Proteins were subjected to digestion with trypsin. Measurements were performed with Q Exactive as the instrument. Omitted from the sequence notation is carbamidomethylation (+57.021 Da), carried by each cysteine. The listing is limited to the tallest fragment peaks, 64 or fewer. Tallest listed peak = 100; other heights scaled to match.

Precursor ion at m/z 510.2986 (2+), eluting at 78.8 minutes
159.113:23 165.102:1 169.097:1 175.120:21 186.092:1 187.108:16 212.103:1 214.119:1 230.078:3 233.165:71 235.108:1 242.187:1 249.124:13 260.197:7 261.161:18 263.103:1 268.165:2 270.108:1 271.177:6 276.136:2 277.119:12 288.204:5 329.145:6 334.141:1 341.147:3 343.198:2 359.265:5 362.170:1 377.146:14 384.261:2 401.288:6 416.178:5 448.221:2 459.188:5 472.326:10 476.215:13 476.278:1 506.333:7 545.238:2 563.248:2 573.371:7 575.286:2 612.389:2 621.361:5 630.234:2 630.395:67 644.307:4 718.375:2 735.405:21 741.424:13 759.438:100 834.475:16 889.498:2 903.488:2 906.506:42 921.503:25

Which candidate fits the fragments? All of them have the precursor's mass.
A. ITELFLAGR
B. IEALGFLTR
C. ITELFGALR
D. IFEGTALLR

IFEGTALLR, listed as D. Match counts for b and y ions: 2 for A, 2 for B, 3 for C and 9 for D.

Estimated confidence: very high
Fragment annotation: y(1) +R = 175.120, y(2) +L = 288.204, y(3) +L = 401.288, y(4) +A = 472.326, y(5) +T = 573.371, y(6) +G = 630.395, y(7) +E = 759.438, y(8) +F = 906.506, b(2) +IF = 261.161, y(2)-NH3 = 271.177, y(3)-NH3 = 384.261, y(6)-H2O = 612.389, y(7)-H2O = 741.424, a(2) = 233.165, int FE-CO = 249.124, int FE = 277.119, int FEG = 334.141, int GTAL = 343.198